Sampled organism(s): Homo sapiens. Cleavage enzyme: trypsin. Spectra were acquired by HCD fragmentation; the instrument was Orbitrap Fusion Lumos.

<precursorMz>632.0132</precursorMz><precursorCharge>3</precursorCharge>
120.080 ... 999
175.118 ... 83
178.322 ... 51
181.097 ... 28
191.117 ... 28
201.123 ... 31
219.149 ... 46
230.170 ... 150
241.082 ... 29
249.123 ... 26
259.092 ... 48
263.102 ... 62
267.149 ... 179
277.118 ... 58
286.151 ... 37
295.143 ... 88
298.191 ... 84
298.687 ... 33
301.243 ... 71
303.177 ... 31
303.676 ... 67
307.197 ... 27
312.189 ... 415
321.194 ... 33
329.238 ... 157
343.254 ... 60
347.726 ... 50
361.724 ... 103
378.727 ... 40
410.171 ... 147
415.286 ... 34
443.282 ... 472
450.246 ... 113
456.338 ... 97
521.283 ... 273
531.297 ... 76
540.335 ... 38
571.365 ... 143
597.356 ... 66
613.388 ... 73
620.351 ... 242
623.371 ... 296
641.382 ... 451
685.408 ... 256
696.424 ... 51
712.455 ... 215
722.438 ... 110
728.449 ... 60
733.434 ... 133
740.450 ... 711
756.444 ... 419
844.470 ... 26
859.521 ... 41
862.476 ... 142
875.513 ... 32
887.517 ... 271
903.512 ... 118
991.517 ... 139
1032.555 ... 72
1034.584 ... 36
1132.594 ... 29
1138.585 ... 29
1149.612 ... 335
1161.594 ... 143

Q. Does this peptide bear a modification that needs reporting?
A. Yes, this peptide carries a TMT 6/10/11-plex tag on the N-terminus and deamidation on N3.

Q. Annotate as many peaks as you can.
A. y1 (175.118), y2 (303.177), y3 (450.246), y4 (521.283), y5 (620.351), y6 (733.434), y7 (862.476), y8 (991.517), y9 (1138.585), b1 (343.254), b2 (456.338), b3 (571.365), b4 (685.408), b5 (756.444), b6 (903.512), b7 (1032.555), b8 (1161.594), y2-NH3 (286.151), y7-H2O (844.470), a5 (728.449), a6 (875.513), imm F (120.080), whole tag (230.170)

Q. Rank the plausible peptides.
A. [+229.1629]-LLN[+0.9840]NAFEELVAFQR (almost certain)

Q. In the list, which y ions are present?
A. y1, y2, y3, y4, y5, y6, y7, y8 and y9.

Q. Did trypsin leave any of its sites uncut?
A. No missed sites.

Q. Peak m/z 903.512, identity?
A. The ion observed at m/z 903.512 is b6. It represents the first 6 residues (LLNNAF), charge 1+.

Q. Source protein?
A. DNA replication licensing factor MCM3 (MCM3, P25205), residues 65 to 78.